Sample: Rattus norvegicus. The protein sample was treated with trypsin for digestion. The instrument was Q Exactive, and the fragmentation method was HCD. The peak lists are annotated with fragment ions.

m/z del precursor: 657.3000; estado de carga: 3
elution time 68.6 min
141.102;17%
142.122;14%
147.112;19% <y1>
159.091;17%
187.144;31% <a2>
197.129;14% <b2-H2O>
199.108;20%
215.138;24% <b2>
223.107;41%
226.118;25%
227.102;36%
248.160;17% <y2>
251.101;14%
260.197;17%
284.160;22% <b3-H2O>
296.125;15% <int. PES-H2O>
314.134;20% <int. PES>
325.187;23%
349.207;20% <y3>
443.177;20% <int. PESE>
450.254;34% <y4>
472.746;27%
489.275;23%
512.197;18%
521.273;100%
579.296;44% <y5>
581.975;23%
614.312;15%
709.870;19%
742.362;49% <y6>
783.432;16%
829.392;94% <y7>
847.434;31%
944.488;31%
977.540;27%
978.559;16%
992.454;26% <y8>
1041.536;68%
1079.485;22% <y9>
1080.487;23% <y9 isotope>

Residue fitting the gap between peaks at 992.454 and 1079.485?
The gap comes to 87.031. The residue that fits is serine (S), residue mass 87.032.

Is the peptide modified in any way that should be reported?
No, none to report.

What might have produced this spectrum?
ITSFPESESYSYETTTK, probability 0.99

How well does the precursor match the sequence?
Error -3.0 ppm vs. calculated m/z 657.3020.